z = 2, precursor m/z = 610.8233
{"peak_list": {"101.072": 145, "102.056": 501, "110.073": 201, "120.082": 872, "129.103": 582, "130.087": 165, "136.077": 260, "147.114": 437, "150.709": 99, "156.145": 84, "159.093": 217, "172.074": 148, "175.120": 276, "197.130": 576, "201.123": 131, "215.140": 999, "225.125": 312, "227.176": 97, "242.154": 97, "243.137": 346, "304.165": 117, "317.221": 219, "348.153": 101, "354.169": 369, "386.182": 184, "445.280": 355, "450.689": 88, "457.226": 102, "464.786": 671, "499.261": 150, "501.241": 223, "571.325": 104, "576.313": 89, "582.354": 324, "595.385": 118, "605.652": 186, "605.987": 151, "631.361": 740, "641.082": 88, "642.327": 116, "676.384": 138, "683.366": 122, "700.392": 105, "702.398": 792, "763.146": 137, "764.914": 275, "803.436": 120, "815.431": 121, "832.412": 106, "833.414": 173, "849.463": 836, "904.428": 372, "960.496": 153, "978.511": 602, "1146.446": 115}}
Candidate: ELEFAWQAVK
Match confidence: 99%
Close rivals: none
Modified residues: none | Molecular formula: C58H85N13O16 | Theoretical neutral mass: 1219.6237 Da | Explained intensity: 63% | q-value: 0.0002 | Protein match: Bifunctional purine biosynthesis protein PurH (purH, A0A8S0VWK8) | Neutral mass: 1219.632 Da
Assignments: 101.072 [immonium Q], 102.056 [a1], 120.082 [immonium F], 129.103 [y1-18], 130.087 [y1-17], 147.114 [y1], 159.093 [immonium W], 215.140 [a2], 225.125 [b2-18], 243.137 [b2], 317.221 [y3], 354.169 [b3-18], 386.182 [internal AWQ], 445.280 [y4], 457.226 [internal AWQA], 501.241 [b4-18], 631.361 [y5], 702.398 [y6], 849.463 [y7], 904.428 [b7], 960.496 [y8-18], 978.511 [y8]

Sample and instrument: The sample comes from Acididesulfobacillus acetoxydans. Experimental condition: strain: DSM 29876; material: cells; medium: anoxic basal medium with glycerol and yeast extract; time: mid-exponential phase; treatment: nitrate as electron acceptor (20 mM nitrate). The protease used was trypsin. The instrument was Orbitrap Exploris 480, and the fragmentation method was HCD.